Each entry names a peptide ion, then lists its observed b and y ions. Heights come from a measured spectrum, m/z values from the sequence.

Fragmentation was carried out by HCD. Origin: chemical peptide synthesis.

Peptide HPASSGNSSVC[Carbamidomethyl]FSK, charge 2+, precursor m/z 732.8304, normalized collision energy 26
147.11 4% = y1
234.14 9% = y2
235.12 73% = b2
306.16 2% = b3
381.21 6% = y3
541.24 12% = y4
640.31 2% = y5
664.30 100% = y13(2+)
727.34 4% = y6
814.38 2% = y7
825.35 1% = b9
924.42 6% = b10
985.44 6% = y9
1072.47 6% = y10
1084.45 4% = b11
1159.50 17% = y11
1230.54 58% = y12
1318.55 2% = b13
1327.59 14% = y13

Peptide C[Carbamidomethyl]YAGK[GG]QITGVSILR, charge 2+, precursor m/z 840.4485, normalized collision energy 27
175.12 26% = y1
288.20 16% = y2
324.10 32% = b2
395.14 38% = b3
468.22 19% = b7(2+)
488.32 36% = y4
614.87 10% = y10(2+)
643.38 15% = y11(2+)
644.41 51% = y6
678.90 38% = y12(2+)
694.30 23% = b5
745.46 95% = y7
822.36 26% = b6
858.54 58% = y8
935.44 22% = b7
986.60 100% = y9
1036.49 11% = b8
1192.58 17% = b10
1228.74 23% = y10
1285.76 73% = y11
1356.80 46% = y12

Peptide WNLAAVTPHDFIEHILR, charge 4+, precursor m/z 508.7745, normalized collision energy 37
175.12 30% = y1
269.68 8% = y4(2+)
288.20 19% = y2
301.13 23% = b2
334.20 2% = y5(2+)
393.88 17% = y9(3+)
401.29 28% = y3
414.21 2% = b3
426.23 17% = y10(3+)
459.91 3% = y11(3+)
521.79 11% = y8(2+)
538.35 44% = y4
590.32 100% = y9(2+)
638.84 72% = y10(2+)
667.39 37% = y5
689.37 14% = y11(2+)
738.90 2% = y12(2+)
774.42 6% = y13(2+)
780.47 29% = y6
809.94 3% = y14(2+)
927.54 51% = y7
1042.57 73% = y8
1179.63 20% = y9
1276.68 34% = y10

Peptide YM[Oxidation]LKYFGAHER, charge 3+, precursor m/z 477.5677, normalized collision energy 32
175.12 23% = y1
221.11 39% = y3(2+)
256.63 12% = y4(2+)
285.14 15% = y5(2+)
304.16 24% = y2
311.11 29% = b2
358.68 14% = y6(2+)
424.19 9% = b3
440.21 21% = y7(2+)
441.22 53% = y3
495.74 6% = b8(2+)
504.26 48% = y8(2+)
512.26 21% = y4
552.29 9% = b4
560.80 32% = y9(2+)
569.28 92% = y5
634.32 29% = y10(2+)
715.35 6% = b5
716.35 73% = y6
879.41 100% = y7
919.44 3% = b7
990.48 2% = b8
1007.51 12% = y8

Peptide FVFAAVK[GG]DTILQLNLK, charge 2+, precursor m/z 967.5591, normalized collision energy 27
147.11 11% = y1
247.14 26% = b2
374.24 31% = y3
394.21 29% = b3
465.25 30% = b4
487.32 31% = y4
536.29 33% = b5
615.38 21% = y5
635.36 29% = b6
699.92 17% = y11(2+)
728.47 27% = y6
735.44 24% = y12(2+)
770.96 21% = y13(2+)
844.49 62% = y14(2+)
877.49 15% = b7
942.60 23% = y8
1057.63 65% = y9
1299.76 100% = y10
1319.74 16% = b11
1398.83 60% = y11
1469.87 39% = y12

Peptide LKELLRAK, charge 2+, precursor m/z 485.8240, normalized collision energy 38
147.11 7% = y1
218.15 2% = y2
242.19 6% = b2
365.23 4% = y6(2+)
371.23 6% = b3
374.25 4% = y3
429.28 8% = y7(2+)
487.34 10% = y4
600.42 32% = y5
729.46 100% = y6
857.56 13% = y7

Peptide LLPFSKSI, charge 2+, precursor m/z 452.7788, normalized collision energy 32
132.10 7% = y1
219.13 6% = y2
227.18 19% = b2
339.69 100% = y6(2+)
347.23 13% = y3
396.24 2% = y7(2+)
434.26 26% = y4
581.33 28% = y5
678.38 53% = y6

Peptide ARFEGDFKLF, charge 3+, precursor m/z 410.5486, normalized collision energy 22
166.09 54% = y1
228.15 44% = b2
252.63 24% = b4(2+)
277.67 30% = y4(2+)
279.17 12% = y2
281.14 16% = b5(2+)
335.18 18% = y5(2+)
338.66 21% = b6(2+)
363.69 5% = y6(2+)
375.21 38% = b3
407.27 51% = y3
501.75 3% = y8(2+)
504.26 68% = b4
532.78 40% = b9(2+)
554.33 100% = y4
561.28 60% = b5
579.80 6% = y9(2+)
669.36 32% = y5
676.30 39% = b6
726.38 40% = y6
823.37 13% = b7
951.47 6% = b8

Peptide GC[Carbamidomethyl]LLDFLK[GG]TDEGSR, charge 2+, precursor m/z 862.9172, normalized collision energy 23
175.12 8% = y1
218.06 24% = b2
262.15 5% = y2
319.17 21% = y3
331.14 65% = b3
444.23 27% = b4
448.22 30% = y4
559.25 27% = b5
563.24 27% = y5
583.79 3% = y9(2+)
641.31 8% = y10(2+)
664.29 87% = y6
697.85 31% = y11(2+)
706.32 31% = b6
754.39 41% = y12(2+)
819.41 42% = b7
834.41 18% = y13(2+)
906.43 100% = y7
1019.51 60% = y8
1061.54 49% = b8
1162.59 12% = b9
1166.58 58% = y9
1277.62 15% = b10
1281.61 78% = y10
1394.69 23% = y11
1406.66 11% = b11
1463.68 2% = b12
1507.78 6% = y12
1550.72 4% = b13

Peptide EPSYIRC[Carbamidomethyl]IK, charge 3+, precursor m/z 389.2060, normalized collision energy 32
147.11 29% = y1
260.20 5% = y2
288.67 9% = y4(2+)
345.21 45% = y5(2+)
420.23 7% = y3
426.74 42% = y6(2+)
470.26 100% = y7(2+)
518.78 6% = y8(2+)
576.33 19% = y4
689.41 31% = y5
852.48 5% = y6
939.51 5% = y7

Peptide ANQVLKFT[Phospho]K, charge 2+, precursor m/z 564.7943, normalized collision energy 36
147.11 36% = y1
186.09 75% = b2
314.15 100% = b3
328.13 4% = y2
413.21 28% = b4
475.20 4% = y3
526.30 7% = b5
603.29 8% = y4
716.37 21% = y5
801.46 14% = b7
815.44 12% = y6

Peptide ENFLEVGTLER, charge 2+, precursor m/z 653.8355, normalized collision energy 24
175.12 5% = y1
244.09 31% = b2
304.16 6% = y2
391.16 35% = b3
417.25 7% = y3
458.76 2% = y8(2+)
504.25 11% = b4
518.29 12% = y4
532.29 7% = y9(2+)
575.31 100% = y5
589.31 1% = y10(2+)
633.29 12% = b5
674.38 81% = y6
732.36 6% = b6
789.38 1% = b7
803.43 98% = y7
916.51 48% = y8
1063.58 27% = y9